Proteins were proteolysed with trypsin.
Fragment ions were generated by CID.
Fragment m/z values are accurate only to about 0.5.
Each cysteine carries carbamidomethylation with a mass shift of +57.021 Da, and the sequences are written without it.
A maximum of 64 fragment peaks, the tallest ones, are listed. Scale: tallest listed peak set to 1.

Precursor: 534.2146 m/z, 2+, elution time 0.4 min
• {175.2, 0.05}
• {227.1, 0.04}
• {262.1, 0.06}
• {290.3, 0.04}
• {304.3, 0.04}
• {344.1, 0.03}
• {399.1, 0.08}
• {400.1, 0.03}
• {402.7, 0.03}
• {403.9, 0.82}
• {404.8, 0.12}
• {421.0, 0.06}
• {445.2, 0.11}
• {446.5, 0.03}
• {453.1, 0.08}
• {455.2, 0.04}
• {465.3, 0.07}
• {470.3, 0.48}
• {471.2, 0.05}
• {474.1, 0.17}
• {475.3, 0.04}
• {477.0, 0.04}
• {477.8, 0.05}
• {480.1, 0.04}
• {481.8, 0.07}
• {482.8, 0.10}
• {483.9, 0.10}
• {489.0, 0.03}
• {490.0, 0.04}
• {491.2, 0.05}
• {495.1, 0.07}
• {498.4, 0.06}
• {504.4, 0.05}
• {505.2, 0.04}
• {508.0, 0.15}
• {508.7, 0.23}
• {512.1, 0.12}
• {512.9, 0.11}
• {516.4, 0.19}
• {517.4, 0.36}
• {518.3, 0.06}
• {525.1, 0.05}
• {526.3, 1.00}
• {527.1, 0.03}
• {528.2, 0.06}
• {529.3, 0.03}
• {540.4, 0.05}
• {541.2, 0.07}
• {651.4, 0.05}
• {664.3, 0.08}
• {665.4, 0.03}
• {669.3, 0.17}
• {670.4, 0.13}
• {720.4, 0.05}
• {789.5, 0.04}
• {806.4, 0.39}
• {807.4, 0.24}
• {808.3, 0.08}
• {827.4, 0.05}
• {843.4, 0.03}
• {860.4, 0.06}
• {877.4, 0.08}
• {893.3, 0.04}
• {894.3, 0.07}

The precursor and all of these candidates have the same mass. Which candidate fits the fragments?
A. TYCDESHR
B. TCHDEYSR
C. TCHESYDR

(C)
Matched b and y ion counts: 7 for A, 8 for B and 12 for C.

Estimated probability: 99%
Labelled peaks:
* 175.2 = y1
* 262.1 = b2
* 290.3 = y2
* 399.1 = b3
* 400.1 = b3 isotope
* 403.9 = y6++
* 453.1 = y3
* 528.2 = b4
* 540.4 = y4
* 651.4 = y5-H2O
* 669.3 = y5
* 806.4 = y6
* 807.4 = y6 isotope
* 893.3 = b7